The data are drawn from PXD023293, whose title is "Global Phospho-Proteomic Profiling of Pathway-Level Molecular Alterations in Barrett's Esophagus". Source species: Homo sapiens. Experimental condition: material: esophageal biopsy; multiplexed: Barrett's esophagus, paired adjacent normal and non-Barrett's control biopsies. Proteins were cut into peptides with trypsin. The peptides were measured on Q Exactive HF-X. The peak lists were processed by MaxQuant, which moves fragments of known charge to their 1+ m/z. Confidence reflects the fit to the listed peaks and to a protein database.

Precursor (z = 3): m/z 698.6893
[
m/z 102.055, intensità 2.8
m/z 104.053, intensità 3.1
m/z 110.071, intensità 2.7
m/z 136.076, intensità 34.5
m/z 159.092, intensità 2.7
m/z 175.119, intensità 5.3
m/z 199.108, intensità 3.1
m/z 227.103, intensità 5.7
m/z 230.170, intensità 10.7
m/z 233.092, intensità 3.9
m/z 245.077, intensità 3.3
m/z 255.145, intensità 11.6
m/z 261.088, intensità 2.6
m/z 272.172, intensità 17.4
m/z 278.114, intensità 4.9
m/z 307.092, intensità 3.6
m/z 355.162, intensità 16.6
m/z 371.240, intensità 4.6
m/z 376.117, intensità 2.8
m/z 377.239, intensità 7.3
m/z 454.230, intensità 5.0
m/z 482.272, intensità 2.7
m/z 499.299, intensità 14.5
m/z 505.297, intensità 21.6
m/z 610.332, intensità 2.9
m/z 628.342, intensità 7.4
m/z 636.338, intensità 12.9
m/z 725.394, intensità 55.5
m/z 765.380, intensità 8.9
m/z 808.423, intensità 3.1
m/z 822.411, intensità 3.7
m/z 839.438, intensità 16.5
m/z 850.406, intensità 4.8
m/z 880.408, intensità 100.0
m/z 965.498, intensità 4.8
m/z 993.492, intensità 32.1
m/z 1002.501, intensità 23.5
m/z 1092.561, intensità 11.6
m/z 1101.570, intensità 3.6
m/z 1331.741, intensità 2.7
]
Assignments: [(102.055, "imm E"), (104.053, "imm M"), (136.076, "imm Y"), (175.119, "y1"), (199.108, "internal PE-28"), (227.103, "internal PE"), (230.170, "tag ion"), (245.077, "internal ED"), (255.145, "y2-17"), (272.172, "y2"), (278.114, "internal YN"), (355.162, "internal PEQ"), (371.240, "y3"), (376.117, "internal MED"), (377.239, "b1"), (454.230, "internal PEQV"), (482.272, "y4-17"), (499.299, "y4"), (505.297, "b2"), (610.332, "y5-18"), (628.342, "y5"), (636.338, "b3"), (725.394, "y6"), (765.380, "b4"), (822.411, "y7-17"), (839.438, "y7"), (850.406, "y14-18^2+"), (880.408, "b5"), (965.498, "a6"), (993.492, "b6"), (1002.501, "y8"), (1092.561, "b7"), (1101.570, "y9")]
Rank 1: [TMT6plex]-FQMEDLVYNPEQVPR [99%]
Modifications: a TMT 6/10/11-plex tag on the N-terminus; Elemental formula: C91[13C]4H145N22[15N]O28S; Monoisotopic mass: 2093.0455 Da; Source protein: Alpha-2-macroglobulin-like protein 1 (A2ML1, A8K2U0); Location: 419-433; Measured neutral mass: 2093.046 Da